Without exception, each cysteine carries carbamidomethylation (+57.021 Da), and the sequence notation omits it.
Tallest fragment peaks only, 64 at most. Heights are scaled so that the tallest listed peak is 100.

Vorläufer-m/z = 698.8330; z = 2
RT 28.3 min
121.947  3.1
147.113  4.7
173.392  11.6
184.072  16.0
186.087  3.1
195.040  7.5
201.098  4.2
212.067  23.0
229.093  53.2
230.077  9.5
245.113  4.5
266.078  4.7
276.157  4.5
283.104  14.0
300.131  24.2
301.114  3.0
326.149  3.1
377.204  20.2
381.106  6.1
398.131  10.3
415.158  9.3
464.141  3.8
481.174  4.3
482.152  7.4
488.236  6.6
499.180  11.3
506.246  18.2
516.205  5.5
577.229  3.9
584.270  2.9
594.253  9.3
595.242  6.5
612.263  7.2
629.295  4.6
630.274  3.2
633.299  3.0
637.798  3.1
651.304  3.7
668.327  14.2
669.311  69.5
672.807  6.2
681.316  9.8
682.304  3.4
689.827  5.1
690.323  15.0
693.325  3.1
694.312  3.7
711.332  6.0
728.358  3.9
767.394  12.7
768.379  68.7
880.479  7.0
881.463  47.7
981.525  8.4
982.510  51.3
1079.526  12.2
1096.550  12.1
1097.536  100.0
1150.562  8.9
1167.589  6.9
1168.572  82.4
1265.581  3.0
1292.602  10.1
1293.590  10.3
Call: NNADTLVYQ[+0.9840]TEK
Estimated probability: 0.99
Modified residues: deamidation on Q9
Elemental formula: C59H93N15O24
Theoretical neutral mass: 1395.6518 Da
Mass error: -0.2 ppm
Intensity explained: 76%
Bonds covered: 10 of 11
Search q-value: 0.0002
Source protein: Chaperone protein DnaK (dnaK, A0A0D8FY77)
Protein's organism: Ferrimicrobium acidiphilum
Measured neutral mass: 1395.651 Da
Marked peaks: y9 at 1097.536, y10 at 1168.572, y5 at 669.311, y6 at 768.379, b2 at 229.093, y8 at 982.510, y7 at 881.463, b3 at 300.131, b2-NH3 at 212.067, y3 at 377.204, y4 at 506.246, precursor-NH3²⁺ at 690.323, b3-NH3 at 283.104, y9-H2O at 1079.526, b5-NH3 at 499.180, b4-NH3 at 398.131, b4 at 415.158, y10-H2O at 1150.562, b6-NH3 at 612.263, y4-H2O at 488.236, b7-NH3 at 711.332, b5 at 516.205, precursor-H2O²⁺ at 689.827, y1 at 147.113, b6 at 629.295, y2 at 276.157, a2 at 201.098, b7 at 728.358, y5-H2O at 651.304, int NA at 186.087, y11-NH3²⁺ at 633.299, y11-NH3 at 1265.581, int NAD at 301.114

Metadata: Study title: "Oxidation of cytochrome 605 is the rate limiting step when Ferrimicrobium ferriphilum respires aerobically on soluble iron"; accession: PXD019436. Species sampled: Ferrimicrobium acidiphilum DSM 19497. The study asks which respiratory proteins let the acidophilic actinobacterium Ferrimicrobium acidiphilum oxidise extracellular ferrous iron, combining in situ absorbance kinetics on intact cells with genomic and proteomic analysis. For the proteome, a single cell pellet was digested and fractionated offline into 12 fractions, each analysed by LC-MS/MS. Experimental condition: run type: fraction series; strain: DSM 19497; material: cells; fraction: basic reverse phase fraction 02. Proteins were proteolysed with trypsin. Recorded with HCD fragmentation (instrument: Orbitrap Fusion).